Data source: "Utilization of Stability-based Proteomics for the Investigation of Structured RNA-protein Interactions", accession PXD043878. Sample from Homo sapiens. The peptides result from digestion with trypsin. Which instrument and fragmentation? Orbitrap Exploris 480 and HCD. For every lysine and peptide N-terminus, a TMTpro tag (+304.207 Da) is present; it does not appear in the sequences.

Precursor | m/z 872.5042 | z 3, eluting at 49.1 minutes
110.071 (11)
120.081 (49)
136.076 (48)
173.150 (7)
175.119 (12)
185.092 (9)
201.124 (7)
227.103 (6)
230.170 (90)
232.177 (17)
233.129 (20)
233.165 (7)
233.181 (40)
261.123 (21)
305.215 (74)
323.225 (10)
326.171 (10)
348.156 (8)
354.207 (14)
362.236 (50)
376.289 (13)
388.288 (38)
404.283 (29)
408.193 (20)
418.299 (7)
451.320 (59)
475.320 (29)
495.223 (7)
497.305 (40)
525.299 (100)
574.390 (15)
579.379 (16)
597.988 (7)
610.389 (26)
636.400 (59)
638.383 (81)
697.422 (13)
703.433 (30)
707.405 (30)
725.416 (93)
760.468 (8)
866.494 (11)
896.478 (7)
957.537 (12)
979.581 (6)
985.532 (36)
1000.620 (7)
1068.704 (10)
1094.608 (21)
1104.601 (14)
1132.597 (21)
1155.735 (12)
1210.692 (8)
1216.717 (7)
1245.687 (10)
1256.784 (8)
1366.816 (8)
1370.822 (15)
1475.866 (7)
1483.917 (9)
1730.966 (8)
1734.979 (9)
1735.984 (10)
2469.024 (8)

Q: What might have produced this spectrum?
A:
1. GYISPYFINTSKGQK - 99%

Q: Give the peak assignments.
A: b2 at 525.299, b4 at 725.416, b3 at 638.383, intact tag at 305.215, y3 at 636.400, y1 at 451.320, b1 at 362.236, Imm-F at 120.081, Imm-Y at 136.076, a2 at 497.305, b6 at 985.532, b4-18 at 707.405, a3 at 610.389, b7 at 1132.597, int(PY) at 261.123, int(PY-28) at 233.129, int(PYF) at 408.193, y2 at 579.379, y7 at 1370.822, a7 at 1104.601, a4 at 697.422, a6 at 957.537, y5 at 1155.735, y4 at 1068.704, b8 at 1245.687, int(SP) at 185.092, y8 at 1483.917, y6 at 1256.784, int(SPY) at 348.156, int(SPYF) at 495.223, int(IS) at 201.124

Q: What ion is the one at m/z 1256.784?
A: m/z 1256.784 represents y6, namely the last 6 residues (TSKGQK), charge 1+.

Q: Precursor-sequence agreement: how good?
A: Error in ppm: -1.3 (calculated m/z 872.5053).